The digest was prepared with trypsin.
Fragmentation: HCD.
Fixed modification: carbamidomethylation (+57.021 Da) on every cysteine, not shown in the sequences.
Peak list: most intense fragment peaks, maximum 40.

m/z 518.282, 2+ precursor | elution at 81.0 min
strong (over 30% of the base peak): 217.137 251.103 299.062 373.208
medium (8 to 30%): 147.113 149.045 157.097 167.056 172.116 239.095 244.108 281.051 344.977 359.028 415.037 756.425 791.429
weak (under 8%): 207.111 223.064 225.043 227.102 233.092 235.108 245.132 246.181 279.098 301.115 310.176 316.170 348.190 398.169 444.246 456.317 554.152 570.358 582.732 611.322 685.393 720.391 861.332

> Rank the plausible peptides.
MIAYLAPEK
Reliability: very strong, 99%
Alternatives: none in contention

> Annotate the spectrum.
147.11 -> y1, 217.14 -> a2, 245.13 -> b2, 316.17 -> b3, 348.19 -> int IAY, 373.21 -> y3, 444.25 -> y4, 720.39 -> y6, 791.43 -> y7
Probably mixed in: DYADNPLVK, charge 2, m/z 517.76; its peaks: 246.18 -> y2, 279.10 -> b2, 456.32 -> y4, 570.36 -> y5, 685.39 -> y6, 756.43 -> y7